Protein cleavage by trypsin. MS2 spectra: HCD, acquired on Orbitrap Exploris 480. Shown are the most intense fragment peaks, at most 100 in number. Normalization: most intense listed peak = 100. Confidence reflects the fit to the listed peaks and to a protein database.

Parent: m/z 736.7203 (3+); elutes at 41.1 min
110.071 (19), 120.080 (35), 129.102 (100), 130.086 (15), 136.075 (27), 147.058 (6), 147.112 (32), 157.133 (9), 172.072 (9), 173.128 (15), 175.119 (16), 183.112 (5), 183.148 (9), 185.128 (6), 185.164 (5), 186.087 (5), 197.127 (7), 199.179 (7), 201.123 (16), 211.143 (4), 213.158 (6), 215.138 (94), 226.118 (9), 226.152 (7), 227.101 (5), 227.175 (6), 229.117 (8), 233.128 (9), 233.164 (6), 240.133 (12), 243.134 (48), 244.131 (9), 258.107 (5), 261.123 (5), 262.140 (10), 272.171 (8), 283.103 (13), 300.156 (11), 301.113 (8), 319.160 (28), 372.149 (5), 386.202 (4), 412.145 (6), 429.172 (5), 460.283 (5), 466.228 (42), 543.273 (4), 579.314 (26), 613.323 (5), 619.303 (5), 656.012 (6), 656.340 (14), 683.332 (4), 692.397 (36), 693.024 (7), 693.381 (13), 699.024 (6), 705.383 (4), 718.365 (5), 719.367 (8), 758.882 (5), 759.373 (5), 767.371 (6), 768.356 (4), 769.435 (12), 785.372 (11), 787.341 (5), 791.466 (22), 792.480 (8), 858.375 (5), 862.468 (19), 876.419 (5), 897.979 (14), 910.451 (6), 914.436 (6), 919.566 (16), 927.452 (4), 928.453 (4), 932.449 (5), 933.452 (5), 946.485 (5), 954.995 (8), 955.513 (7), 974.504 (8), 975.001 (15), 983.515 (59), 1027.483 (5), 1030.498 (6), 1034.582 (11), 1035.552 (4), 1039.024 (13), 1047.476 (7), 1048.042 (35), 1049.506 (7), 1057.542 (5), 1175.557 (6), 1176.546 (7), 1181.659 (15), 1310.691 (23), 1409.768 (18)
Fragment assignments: 147.112 = y1+; 262.140 = y2+; 319.160 = y3+; 466.228 = y4+; 579.314 = y5+; 692.397 = y6+; 791.466 = y7+; 919.566 = y8+; 460.283 = y8++; 1034.582 = y9+; 1181.659 = y10+; 1310.691 = y11+; 1409.768 = y12+; 705.383 = y12++; 769.435 = y13++; 862.468 = y15++; 897.979 = y16++; 954.995 = y17++; 983.515 = y18++; 656.012 = y18+++; 1048.042 = y19++; 699.024 = y19+++; 243.134 = b2+; 300.156 = b3+; 758.882 = b14++; 129.102 = y1-H2O+; 130.086 = y1-NH3+; 244.131 = y2-H2O+; 946.485 = y17-NH3++; 974.504 = y18-H2O++; 975.001 = y18-NH3++; 1039.024 = y19-H2O++; 215.138 = a2+; 172.072 = int(GN); 185.164 = int(VL-CO); 186.087 = int(NA); 199.179 = int(LL-CO); 201.123 = int(VE-CO); 213.158 = int(VL); 227.175 = int(LL); 229.117 = int(VE); 258.107 = int(AGE); 283.103 = int(EGN-H2O); 301.113 = int(EGN); 372.149 = int(EGNA); 386.202 = int(AGEK); 120.080 = imm(F)
Match: IEGNAGEKVEFDKVLLFGDK (very strong, 99%)
PTMs: none | Chemical formula: C100H158N24O32 | Monoisotopic mass: 2207.1474 Da | Precursor mass error: -3.8 ppm | Intensity explained: 70% | Backbone bonds with an ion: 18 of 19 | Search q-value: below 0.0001 | Precursor neutral mass: 2207.139 Da